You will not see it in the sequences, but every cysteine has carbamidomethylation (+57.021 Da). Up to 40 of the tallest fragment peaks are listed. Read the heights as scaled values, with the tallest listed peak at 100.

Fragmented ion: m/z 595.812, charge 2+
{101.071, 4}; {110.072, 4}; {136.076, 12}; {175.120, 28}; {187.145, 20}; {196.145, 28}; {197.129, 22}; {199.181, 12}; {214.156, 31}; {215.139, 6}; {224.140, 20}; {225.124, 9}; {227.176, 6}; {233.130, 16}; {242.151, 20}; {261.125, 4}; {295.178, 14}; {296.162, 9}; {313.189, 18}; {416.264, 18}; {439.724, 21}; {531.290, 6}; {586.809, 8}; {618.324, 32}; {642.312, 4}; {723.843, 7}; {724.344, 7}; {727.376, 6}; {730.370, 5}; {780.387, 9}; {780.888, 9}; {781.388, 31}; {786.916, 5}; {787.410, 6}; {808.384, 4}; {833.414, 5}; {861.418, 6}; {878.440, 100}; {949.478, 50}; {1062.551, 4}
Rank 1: QLAPYSDQLR
Reliability: 99%
Other possibilities: none found
Mods: none
Calculated monoisotopic mass: 1189.6091 Da
Explained intensity: 73%
Taxon: Zalophus californianus
Neutral mass: 1189.609 Da
Cleavage: one end was not made by the enzyme
Stretches of unproven order: Q1-L2, Q8-L9
Peaks accounted for:
{101.071, 4} (a1); {110.072, 4} (unassigned); {136.076, 12} (Y immonium); {175.120, 28} (y1); {187.145, 20} (unassigned); {196.145, 28} (unassigned); {197.129, 22} (unassigned); {199.181, 12} (unassigned); {214.156, 31} (a2); {215.139, 6} (unassigned); {224.140, 20} (b2-H2O); {225.124, 9} (b2-NH3); {227.176, 6} (unassigned); {233.130, 16} (internal PY-CO); {242.151, 20} (b2); {261.125, 4} (internal PY); {295.178, 14} (b3-H2O); {296.162, 9} (b3-NH3); {313.189, 18} (b3); {416.264, 18} (y3); {439.724, 21} (y7^2); {531.290, 6} (y4); {586.809, 8} (parent-H2O^2); {618.324, 32} (y5); {642.312, 4} (unassigned); {723.843, 7} (unassigned); {724.344, 7} (unassigned); {727.376, 6} (unassigned); {730.370, 5} (unassigned); {780.387, 9} (unassigned); {780.888, 9} (unassigned); {781.388, 31} (y6); {786.916, 5} (unassigned); {787.410, 6} (unassigned); {808.384, 4} (unassigned); {833.414, 5} (unassigned); {861.418, 6} (y7-NH3); {878.440, 100} (y7); {949.478, 50} (y8); {1062.551, 4} (unassigned)

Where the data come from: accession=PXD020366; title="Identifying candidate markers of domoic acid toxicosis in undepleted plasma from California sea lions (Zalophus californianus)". The sample was obtained from Zalophus californianus. The sample: material: plasma, undepleted. For digestion, trypsin was used. Measured on Orbitrap Fusion Lumos.